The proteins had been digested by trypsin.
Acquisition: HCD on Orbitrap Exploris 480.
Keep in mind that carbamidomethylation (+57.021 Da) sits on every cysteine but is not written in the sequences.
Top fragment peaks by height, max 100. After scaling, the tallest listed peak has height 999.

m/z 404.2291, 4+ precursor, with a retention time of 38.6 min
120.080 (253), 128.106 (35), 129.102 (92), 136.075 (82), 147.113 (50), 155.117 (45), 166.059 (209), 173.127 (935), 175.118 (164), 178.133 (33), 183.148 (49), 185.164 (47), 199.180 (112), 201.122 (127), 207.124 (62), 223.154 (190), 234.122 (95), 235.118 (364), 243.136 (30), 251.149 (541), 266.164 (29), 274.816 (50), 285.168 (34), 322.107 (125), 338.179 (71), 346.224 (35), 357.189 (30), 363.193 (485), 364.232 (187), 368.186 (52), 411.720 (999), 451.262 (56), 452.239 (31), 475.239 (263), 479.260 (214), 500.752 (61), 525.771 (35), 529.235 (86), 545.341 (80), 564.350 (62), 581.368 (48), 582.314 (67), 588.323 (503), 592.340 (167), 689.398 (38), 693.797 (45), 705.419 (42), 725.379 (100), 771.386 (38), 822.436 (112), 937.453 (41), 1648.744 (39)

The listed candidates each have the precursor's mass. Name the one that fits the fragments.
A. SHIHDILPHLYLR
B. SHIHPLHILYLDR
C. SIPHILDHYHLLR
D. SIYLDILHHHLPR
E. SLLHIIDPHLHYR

Answer: E

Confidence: 99%
Peak labels: Imm-Y 136.08, a2 173.13, y1 175.12, b2 201.12, internal-PH-28 207.12, internal-LH-28 223.15, internal-PH 235.12, internal-LH 251.15, y6^3+ 274.82, y2 338.18, y5^2+ 363.19, internal-LLH 364.23, y6^2+ 411.72, b4 451.26, y3 475.24, internal-HIID 479.26, y8^2+ 525.77, b5 564.35, y9^2+ 582.31, y4 588.32, y5 725.38, y6 822.44, y7 937.45